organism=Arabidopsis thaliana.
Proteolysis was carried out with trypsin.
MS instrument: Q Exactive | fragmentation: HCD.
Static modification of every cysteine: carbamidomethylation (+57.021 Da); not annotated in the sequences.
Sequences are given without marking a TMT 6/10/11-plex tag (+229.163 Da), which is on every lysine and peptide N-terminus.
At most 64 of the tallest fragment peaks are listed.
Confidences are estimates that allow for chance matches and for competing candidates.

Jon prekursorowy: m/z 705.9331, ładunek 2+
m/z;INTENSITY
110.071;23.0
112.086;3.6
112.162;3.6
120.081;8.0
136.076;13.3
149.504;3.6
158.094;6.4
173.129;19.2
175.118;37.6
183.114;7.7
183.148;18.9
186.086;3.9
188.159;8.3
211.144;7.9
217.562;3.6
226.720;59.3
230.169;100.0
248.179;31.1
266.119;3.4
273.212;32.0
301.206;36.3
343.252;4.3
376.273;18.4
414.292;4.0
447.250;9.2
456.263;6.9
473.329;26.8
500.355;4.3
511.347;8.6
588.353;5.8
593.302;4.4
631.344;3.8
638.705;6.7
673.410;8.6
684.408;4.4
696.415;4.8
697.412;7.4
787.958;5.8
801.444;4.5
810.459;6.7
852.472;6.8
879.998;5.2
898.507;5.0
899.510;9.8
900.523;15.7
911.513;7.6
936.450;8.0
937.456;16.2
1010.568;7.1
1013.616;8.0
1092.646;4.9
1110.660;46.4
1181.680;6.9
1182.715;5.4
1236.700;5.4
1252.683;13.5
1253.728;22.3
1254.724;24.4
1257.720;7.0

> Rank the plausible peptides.
APLGQNTVLLR
Confidence: 99%

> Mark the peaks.
imm. R-NH3 112.086 | y1-NH3 158.094 | y1 175.118 | intact tag 230.169 | a1 273.212 | b1 301.206 | y4 500.355 | b3 511.347 | b5 696.415 | b6 810.459 | y8 900.523 | b7 911.513 | y9 1013.616 | y10-H2O 1092.646 | y10 1110.660

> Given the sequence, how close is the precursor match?
With a calculated m/z of 705.9351, the error comes to -2.9 ppm.

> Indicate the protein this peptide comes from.
Large ribosomal subunit protein eL18y (RPL18B, P42791), residues 129 to 139; the same sequence is also encoded elsewhere (other genes: 4).

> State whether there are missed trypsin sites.
There are none.